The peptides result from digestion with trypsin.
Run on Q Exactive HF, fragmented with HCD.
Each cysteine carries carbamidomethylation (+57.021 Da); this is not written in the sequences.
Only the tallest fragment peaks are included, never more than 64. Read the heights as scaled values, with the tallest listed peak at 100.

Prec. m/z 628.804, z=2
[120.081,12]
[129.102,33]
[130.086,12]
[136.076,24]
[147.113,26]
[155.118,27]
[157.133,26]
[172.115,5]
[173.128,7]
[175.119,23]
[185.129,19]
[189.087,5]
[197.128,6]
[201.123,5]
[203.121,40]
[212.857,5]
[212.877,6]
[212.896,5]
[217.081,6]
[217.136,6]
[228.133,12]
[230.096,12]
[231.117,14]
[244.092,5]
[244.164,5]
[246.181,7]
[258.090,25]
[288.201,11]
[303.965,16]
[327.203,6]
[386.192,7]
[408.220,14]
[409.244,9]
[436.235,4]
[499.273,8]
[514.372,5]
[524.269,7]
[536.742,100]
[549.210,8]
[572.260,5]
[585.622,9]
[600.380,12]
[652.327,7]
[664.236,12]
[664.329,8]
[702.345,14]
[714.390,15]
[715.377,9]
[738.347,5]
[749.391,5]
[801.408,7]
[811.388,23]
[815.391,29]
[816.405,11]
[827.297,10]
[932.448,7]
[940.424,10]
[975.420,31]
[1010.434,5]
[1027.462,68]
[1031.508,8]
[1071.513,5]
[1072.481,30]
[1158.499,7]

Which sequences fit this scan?
IAPCYQDYVK (99%)

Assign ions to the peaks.
* 129.102 = y1-18
* 130.086 = y1-17
* 136.076 = immonium Y
* 147.113 = y1
* 157.133 = a2
* 185.129 = b2
* 246.181 = y2
* 409.244 = y3
* 524.269 = y4
* 536.742 = y8^2
* 549.210 = internal-PCYQ
* 572.260 = y9^2
* 652.327 = y5
* 664.236 = internal-PCYQD
* 815.391 = y6
* 827.297 = internal-PCYQDY
* 975.420 = y7
* 1072.481 = y8

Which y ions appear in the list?
y1, y2, y3, y4, y5, y6, y7, y8 and y9.

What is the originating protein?
Integrin alpha-4 (ITGA4, P13612), residues 180 to 189.